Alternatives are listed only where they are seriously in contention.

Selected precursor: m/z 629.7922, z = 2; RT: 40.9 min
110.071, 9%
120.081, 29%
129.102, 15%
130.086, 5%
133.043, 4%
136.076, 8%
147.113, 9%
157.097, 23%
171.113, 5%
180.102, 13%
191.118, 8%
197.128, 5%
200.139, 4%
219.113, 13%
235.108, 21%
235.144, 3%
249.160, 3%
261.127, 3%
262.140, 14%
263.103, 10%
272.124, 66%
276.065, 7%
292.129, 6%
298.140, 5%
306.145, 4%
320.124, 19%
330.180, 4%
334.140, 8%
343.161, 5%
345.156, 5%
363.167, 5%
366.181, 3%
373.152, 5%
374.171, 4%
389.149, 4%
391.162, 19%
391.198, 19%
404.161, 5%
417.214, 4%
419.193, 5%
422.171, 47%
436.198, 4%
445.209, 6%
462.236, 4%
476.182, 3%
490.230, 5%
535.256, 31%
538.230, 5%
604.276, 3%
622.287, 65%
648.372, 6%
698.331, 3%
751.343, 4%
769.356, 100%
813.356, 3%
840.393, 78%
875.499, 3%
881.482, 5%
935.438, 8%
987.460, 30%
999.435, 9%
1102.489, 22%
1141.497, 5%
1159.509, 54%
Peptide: VGDFAFSLC(+57.02)DK
How sure: very strong
PTMs: carbamidomethylation on C9; Calculated monoisotopic mass: 1257.5700 Da; Mass error: -0.1 ppm; Share of listed intensity explained: 84%; Bond coverage: 10 of 10
Ions assigned:
120.08 immonium F
129.10 a2
130.09 y1-NH3
133.04 immonium C(cam)
147.11 y1
157.10 b2
191.12 internal FA-CO
219.11 internal FA
235.11 internal FS
262.14 y2
263.10 internal DF
272.12 b3
276.07 internal C(+57.02)D
306.15 internal AFS
320.12 internal GDF
334.14 internal DFA
366.18 internal FAF
389.15 internal LC(+57.02)D
391.16 internal GDFA
391.20 a4
404.16 y3-H2O
419.19 b4
422.17 y3
462.24 a5
476.18 internal SLC(+57.02)D
490.23 b5
535.26 y4
604.28 y5-H2O
622.29 y5
751.34 y6-H2O
769.36 y6
840.39 y7
987.46 y8
1102.49 y9
1141.50 y10-H2O
1159.51 y10
Looks chimeric with: IM(+15.99)WDYVGM(+15.99)GR, 2+, precursor 630.28. Ions: b2 261.13, y4 436.20, y6 698.33, y7 813.36, y8 999.44

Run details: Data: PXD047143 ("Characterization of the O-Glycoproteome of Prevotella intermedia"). Organism: Prevotella intermedia ATCC 25611 = DSM 20706. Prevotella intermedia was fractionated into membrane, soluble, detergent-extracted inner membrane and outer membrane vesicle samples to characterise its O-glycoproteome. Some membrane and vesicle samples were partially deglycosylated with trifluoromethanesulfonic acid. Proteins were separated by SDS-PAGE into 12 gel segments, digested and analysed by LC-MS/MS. Sample details: strain: ATCC 25611. enzyme=trypsin. Instrument of acquisition: Orbitrap Fusion Lumos.